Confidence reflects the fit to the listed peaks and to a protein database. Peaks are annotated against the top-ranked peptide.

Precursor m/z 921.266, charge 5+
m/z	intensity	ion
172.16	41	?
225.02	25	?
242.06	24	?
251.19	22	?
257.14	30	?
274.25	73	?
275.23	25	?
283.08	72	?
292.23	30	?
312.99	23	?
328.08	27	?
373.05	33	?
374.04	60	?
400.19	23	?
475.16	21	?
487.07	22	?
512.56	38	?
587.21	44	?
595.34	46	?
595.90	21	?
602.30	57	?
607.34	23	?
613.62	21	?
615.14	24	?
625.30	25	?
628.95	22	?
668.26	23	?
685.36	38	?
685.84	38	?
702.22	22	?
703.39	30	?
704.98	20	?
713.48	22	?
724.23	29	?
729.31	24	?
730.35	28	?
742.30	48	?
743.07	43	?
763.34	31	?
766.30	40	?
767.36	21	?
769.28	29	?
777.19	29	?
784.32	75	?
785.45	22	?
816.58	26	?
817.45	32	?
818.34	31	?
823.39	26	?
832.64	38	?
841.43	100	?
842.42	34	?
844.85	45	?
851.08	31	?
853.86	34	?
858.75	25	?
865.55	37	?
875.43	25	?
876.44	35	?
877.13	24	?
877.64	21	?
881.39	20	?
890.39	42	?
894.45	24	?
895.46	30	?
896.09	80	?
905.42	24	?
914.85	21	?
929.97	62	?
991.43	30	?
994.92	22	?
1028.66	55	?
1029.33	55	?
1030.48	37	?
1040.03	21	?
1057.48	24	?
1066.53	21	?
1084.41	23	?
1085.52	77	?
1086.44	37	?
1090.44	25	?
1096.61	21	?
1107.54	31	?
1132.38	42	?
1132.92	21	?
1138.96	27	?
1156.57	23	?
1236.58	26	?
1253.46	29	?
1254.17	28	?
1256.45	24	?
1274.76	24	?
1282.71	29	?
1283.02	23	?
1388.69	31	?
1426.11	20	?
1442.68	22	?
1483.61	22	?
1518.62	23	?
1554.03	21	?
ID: no peptide assigned
Observed mass: 4601.294 Da

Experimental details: The protease here was trypsin. Fragmentation was carried out by HCD. The fragment scans are low resolution (about ±0.5 m/z).